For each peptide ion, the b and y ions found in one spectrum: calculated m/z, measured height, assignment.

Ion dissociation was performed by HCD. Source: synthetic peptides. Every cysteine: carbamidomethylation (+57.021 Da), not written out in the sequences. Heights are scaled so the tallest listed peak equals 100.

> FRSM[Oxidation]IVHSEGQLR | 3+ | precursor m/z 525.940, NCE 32
175.119 11 y1
269.626 5 b4++
304.177 1 b2
326.168 4 b5++
413.712 38 y7++
444.231 13 b7++
463.246 4 y8++
473.283 24 y4
487.747 5 b8++
538.244 18 b4
552.269 3 b9++
580.779 3 b10++
602.326 27 y5
636.822 3 y11++
644.809 5 b11++
651.328 27 b5
689.358 100 y6
701.351 1 b12++
750.397 34 b6
826.417 37 y7
887.456 1 b7
925.485 3 y8

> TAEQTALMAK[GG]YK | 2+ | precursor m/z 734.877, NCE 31
147.113 12 y1
173.092 56 b2
302.135 25 b3
310.176 23 y2
430.193 17 b4
531.241 10 b5
552.314 39 y3
602.278 10 b6
623.351 63 y4
715.362 6 b7
754.392 96 y5
867.476 98 y6
917.440 3 b9
938.513 88 y7
1039.560 100 y8
1167.619 32 y9
1296.662 15 y10

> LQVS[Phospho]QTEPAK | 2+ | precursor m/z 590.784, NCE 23
147.113 16 y1
242.150 100 b2
315.203 76 y3
341.218 19 b3
444.245 12 y4
470.213 8 y8++
534.242 20 y9++
545.293 10 y5
840.350 47 y7
866.366 25 b7
939.418 97 y8